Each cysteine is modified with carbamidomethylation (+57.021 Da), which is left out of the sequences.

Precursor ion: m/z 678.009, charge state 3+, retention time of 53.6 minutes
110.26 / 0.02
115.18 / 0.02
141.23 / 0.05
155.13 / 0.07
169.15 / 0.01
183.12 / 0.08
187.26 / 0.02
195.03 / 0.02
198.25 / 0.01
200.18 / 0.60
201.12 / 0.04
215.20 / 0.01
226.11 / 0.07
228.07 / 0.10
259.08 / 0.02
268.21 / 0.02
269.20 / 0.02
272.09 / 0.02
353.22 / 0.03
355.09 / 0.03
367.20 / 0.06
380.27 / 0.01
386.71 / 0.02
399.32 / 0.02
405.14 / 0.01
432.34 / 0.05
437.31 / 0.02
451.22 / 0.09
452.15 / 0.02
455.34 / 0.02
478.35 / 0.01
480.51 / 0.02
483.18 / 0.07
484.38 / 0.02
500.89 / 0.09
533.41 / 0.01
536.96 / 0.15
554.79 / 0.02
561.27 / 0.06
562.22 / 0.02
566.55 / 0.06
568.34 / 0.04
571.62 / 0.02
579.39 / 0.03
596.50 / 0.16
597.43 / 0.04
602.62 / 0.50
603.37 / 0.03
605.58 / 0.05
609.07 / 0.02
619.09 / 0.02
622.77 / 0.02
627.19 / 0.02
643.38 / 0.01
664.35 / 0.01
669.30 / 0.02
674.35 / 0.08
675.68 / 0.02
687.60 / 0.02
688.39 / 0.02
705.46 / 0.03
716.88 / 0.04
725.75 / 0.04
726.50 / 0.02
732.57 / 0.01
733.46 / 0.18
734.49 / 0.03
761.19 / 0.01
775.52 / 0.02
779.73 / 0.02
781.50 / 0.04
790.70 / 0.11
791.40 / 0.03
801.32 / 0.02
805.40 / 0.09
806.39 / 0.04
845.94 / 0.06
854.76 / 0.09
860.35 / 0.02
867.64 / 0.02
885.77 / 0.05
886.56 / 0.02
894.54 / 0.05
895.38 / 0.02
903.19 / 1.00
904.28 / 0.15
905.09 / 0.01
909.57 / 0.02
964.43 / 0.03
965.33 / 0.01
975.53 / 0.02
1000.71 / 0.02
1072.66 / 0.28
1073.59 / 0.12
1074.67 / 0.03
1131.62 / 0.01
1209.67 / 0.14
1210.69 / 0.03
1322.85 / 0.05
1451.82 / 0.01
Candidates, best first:
  NIPQEQIHPAVMIECPR	99%
PTMs: only the fixed ones; Explained intensity: 60%; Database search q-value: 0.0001; Protein match: Protein-export protein SecB (secB, A0A1S1P824); Position in protein: 99-115; Neutral mass: 2031.005 Da
Peaks accounted for:
y2: 272.09
y3: 432.34
y4: 561.27
y5: 674.35
y6: 805.40
y9: 1072.66
y9 2+: 536.96
y10: 1209.67
y11: 1322.85
y12 2+: 725.75
y13 2+: 790.70
y14 2+: 854.76
y15 2+: 903.19
y15 3+: 602.62
b2: 228.07
y12-H2O 2+: 716.88
y13-H2O 2+: 781.50
a2: 200.18
y10-H2O 2+ or y15-H2O 3+: 596.50
y4 M+1: 562.22
y9 M+1: 1073.59

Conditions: Species sampled: Methylorubrum extorquens PA1. Conditions of this sample: strain: PA1; material: bacterial cells; setting: in planta (Arabidopsis thaliana phyllosphere). Digestion protease: trypsin. How were the spectra acquired? On Orbitrap Fusion, using HCD. Fragments were measured at unit resolution, so match them within 0.5 m/z.